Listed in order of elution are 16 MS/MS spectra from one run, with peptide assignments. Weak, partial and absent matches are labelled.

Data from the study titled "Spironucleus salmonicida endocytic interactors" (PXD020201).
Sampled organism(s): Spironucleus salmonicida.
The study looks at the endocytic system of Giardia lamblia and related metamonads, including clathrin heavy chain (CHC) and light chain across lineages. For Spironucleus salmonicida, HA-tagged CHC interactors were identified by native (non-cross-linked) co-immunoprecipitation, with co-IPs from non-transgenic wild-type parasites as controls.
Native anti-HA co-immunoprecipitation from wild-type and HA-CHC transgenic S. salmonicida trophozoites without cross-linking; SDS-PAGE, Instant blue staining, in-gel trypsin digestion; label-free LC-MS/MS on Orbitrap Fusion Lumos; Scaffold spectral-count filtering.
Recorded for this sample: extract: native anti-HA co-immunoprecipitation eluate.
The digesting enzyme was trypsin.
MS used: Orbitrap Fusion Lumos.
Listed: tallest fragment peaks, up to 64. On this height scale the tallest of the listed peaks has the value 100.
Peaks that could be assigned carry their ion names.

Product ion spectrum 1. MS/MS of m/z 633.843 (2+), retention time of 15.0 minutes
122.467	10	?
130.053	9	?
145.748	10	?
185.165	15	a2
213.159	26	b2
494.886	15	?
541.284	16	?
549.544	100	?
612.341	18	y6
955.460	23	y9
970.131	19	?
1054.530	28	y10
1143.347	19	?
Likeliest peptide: VIVNNDVHTGAK
Confidence in the match: 90%
Cleavages seen: 3 of 11 | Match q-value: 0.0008 | Species: Spironucleus salmonicida

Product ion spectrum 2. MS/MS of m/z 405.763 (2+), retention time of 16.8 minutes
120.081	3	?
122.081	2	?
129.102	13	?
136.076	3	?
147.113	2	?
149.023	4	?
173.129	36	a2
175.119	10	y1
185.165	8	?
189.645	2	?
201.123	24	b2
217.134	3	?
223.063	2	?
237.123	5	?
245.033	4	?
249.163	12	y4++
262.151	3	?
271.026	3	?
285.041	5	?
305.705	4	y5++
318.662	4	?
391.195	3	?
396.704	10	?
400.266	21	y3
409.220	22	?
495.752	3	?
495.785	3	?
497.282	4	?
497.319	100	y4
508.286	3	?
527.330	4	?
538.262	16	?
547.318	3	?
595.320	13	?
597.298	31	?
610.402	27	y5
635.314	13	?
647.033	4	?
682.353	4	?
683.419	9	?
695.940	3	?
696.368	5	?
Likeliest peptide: SLLPPKR
Confidence in the match: 80%

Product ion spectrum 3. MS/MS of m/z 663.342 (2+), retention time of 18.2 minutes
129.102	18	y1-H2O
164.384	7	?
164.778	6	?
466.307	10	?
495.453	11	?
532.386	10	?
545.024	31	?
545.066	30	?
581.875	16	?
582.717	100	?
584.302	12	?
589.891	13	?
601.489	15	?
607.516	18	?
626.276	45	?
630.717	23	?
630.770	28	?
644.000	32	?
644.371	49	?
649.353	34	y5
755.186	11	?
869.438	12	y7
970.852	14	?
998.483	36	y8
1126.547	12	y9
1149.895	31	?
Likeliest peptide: AKQEGYPYIEK
Confidence in the match: 90%
Cleavages seen: 4 of 10 | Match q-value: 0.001 | Species: Spironucleus salmonicida

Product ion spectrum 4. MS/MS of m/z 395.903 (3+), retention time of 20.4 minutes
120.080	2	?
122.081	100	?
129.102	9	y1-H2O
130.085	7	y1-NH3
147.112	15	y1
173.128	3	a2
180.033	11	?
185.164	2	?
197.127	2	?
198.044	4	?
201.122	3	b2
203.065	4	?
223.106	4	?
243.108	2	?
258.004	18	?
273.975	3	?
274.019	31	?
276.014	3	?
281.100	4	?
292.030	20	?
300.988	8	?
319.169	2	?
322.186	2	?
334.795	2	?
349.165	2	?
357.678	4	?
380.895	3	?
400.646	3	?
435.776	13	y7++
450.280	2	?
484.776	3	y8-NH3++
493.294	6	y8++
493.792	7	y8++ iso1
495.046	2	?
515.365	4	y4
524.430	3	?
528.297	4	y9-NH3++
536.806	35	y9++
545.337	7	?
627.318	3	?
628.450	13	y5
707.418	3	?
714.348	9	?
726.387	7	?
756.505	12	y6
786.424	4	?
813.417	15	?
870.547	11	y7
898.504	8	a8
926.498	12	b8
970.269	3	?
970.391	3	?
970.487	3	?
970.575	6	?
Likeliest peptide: LSDNQLRVIK
Confidence in the match: 99%
Cleavages seen: 8 of 9 | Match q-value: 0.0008 | Species: Spironucleus salmonicida

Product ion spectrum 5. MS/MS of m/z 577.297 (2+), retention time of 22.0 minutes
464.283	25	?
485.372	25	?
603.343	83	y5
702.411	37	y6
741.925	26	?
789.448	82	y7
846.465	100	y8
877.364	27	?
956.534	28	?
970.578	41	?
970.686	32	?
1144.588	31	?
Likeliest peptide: GSYGSVSLVER
Confidence in the match: 90%
Cleavages seen: 4 of 10 | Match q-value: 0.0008 | Species: Spironucleus salmonicida

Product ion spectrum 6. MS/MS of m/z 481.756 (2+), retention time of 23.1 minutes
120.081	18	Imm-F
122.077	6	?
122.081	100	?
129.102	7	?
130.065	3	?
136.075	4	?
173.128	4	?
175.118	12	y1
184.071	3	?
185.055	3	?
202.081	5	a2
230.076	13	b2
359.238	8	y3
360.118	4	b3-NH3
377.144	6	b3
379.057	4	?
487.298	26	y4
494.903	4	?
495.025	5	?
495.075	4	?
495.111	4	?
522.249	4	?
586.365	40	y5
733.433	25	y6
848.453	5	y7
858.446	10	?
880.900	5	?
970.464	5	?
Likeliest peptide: NDFVQAIR
Confidence in the match: 99%
Cleavages seen: 6 of 7 | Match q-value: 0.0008 | Species: Spironucleus salmonicida

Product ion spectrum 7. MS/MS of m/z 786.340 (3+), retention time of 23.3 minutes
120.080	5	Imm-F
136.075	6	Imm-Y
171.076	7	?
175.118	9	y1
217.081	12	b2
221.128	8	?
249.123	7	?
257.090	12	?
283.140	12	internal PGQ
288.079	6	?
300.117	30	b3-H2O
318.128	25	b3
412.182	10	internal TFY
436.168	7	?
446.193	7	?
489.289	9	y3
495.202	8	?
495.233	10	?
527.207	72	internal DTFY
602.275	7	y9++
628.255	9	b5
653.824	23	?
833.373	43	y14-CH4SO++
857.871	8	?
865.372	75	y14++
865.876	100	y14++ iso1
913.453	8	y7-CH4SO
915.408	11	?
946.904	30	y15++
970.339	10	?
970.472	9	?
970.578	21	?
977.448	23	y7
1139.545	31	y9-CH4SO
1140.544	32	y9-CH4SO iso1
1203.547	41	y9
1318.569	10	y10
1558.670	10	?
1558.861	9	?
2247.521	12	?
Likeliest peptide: TDTFYPGQEDPEPEM[Oxidation]DWKR
Confidence in the match: 99%
Cleavages seen: 9 of 18 | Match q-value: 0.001 | Species: Spironucleus salmonicida

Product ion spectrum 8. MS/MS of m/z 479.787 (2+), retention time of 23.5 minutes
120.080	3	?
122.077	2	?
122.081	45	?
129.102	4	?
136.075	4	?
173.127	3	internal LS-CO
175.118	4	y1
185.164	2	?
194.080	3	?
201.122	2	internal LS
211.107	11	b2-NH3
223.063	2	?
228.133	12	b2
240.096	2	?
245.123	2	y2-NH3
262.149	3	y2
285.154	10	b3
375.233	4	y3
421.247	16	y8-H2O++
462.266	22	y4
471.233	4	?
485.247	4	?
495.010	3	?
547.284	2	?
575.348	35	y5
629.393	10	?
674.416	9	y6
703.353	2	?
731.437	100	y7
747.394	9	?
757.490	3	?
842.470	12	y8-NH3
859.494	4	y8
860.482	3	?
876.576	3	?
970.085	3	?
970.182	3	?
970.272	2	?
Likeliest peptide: VQGVLSLSR
Confidence in the match: 99%
Cleavages seen: 8 of 8 | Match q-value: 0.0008 | Species: Spironucleus salmonicida

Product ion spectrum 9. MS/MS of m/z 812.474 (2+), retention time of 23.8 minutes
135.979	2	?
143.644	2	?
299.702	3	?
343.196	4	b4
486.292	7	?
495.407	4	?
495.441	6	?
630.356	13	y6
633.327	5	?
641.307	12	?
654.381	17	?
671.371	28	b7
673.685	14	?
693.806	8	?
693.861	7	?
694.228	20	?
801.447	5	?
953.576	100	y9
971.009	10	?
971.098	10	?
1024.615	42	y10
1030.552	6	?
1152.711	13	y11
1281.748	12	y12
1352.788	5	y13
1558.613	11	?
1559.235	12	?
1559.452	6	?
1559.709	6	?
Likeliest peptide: GTIAEKAPIIPTSAVR
Confidence in the match: 90%
Cleavages seen: 6 of 15 | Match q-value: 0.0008 | Species: Spironucleus salmonicida

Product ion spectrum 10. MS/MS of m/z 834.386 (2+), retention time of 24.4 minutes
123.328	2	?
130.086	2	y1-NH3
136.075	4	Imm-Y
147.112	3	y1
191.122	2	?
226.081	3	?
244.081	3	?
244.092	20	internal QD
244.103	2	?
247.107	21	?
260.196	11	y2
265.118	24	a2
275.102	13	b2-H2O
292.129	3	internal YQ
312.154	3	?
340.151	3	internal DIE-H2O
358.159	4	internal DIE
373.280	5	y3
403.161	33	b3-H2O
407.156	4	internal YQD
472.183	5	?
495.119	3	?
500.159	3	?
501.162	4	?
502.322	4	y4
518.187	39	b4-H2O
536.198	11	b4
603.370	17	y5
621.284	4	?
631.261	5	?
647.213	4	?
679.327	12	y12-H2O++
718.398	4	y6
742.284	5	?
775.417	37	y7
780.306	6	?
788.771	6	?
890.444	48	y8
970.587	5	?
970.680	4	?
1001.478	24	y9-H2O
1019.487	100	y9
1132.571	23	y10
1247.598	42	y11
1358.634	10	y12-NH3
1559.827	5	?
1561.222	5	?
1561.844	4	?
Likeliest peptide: EYQDIEDGDTEILK
Confidence in the match: 99%
Cleavages seen: 11 of 13 | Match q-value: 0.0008 | Species: Spironucleus salmonicida

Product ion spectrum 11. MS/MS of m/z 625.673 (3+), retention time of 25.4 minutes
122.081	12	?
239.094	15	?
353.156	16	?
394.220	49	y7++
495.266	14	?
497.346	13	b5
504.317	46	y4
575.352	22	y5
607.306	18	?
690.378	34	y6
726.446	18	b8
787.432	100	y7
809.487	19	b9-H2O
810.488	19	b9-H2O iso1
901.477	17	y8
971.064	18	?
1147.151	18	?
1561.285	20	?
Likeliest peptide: KAILATGATM[Oxidation]NPDAPLFK
Confidence in the match: 90%
Cleavages seen: 7 of 17 | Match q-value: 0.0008 | Species: Spironucleus salmonicida

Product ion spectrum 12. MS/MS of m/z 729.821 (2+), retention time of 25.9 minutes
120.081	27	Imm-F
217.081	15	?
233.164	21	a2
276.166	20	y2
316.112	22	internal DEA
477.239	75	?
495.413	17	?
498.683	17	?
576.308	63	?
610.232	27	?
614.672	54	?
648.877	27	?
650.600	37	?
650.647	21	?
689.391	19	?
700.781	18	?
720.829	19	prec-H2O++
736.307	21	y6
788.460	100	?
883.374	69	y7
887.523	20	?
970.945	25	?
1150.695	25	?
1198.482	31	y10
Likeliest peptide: FLDEAFETDDTR
Confidence in the match: 90%
Cleavages seen: 4 of 11 | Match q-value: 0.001 | Species: Spironucleus salmonicida
Apparently also in the isolation window: SEIDQVVLVGGSTR, charge 2, m/z 730.39; its peaks: 217.081 [b2]; 477.239 [y5]; 576.308 [y6]; 689.391 [y7]; 788.460 [y8]

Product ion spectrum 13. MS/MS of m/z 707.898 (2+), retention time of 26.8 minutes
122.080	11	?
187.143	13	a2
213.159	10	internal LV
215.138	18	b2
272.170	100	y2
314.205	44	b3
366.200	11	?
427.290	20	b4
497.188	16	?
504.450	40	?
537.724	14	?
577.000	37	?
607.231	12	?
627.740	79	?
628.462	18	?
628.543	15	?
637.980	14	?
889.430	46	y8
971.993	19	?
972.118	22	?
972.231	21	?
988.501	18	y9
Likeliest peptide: TLVLVSTVTNDPR
Confidence in the match: 90%
Cleavages seen: 5 of 12 | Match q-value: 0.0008 | Species: Spironucleus salmonicida

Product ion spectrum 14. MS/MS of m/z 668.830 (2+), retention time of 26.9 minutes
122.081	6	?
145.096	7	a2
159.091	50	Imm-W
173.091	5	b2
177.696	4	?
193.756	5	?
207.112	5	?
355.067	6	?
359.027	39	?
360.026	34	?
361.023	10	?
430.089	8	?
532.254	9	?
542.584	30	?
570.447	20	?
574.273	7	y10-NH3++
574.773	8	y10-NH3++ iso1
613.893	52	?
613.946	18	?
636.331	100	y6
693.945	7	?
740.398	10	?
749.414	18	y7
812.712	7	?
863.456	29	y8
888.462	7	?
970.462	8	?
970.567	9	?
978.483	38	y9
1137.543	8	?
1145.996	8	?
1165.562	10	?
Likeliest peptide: TAWDNLPASSFK
Confidence in the match: 90%
Cleavages seen: 5 of 11 | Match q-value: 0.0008 | Species: Spironucleus salmonicida

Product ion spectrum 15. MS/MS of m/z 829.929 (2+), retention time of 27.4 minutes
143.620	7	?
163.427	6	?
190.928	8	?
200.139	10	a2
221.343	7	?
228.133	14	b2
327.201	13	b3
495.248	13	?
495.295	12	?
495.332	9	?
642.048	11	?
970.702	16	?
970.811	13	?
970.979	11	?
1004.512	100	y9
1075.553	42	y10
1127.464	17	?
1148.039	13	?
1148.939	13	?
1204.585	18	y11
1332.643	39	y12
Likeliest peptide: NLVQEAPFGATQLDR
Confidence in the match: 90%
Cleavages seen: 5 of 14 | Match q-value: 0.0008 | Species: Spironucleus salmonicida

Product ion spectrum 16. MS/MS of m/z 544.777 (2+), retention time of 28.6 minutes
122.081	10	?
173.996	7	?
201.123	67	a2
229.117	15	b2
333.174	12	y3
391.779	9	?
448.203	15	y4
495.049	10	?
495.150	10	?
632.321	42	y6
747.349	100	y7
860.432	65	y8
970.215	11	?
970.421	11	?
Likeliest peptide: DLIDALDGEK
Confidence in the match: 99%
Cleavages seen: 5 of 9 | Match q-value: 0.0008 | Species: Spironucleus salmonicida